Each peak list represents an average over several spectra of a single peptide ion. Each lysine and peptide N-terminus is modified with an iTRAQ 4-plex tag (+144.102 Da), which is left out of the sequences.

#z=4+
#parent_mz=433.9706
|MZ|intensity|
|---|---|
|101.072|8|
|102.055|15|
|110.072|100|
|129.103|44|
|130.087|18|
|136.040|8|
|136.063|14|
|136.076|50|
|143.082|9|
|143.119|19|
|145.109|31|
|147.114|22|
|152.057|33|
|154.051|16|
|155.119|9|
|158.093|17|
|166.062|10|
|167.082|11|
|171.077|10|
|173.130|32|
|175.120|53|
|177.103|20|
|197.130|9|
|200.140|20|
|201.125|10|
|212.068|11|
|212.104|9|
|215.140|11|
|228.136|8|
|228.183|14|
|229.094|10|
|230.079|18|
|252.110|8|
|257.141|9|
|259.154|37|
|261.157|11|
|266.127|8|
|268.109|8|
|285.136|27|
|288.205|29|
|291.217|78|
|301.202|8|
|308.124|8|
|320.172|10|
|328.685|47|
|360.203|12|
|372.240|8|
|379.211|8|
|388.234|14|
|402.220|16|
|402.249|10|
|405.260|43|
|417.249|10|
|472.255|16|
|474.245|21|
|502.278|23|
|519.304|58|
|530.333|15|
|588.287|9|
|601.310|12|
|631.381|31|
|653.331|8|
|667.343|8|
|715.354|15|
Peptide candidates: {"NTNNDNIFHNNK": "99%"}
Modifications: only the fixed ones | Elemental formula: C67[13C]6H113N23[15N]2O24 | Monoisotopic mass: 1731.8532 Da | Explained intensity: 39% | Order taken from the database: D5-I7
Interpreted peaks: 110.072: Imm-H, 145.109: cleaved tag, 259.154: b(1), 291.217: y(1), 320.172: y(4)-NH3++, 328.685: y(4)++, 360.203: b(2), 388.234: y(2)-NH3, 402.220: y(5)++, 405.260: y(2), 474.245: b(3), 502.278: y(3)-NH3, 519.304: y(3), 588.287: b(4)

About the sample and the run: The sample was taken from Plasmodium falciparum. Fragmentation: HCD.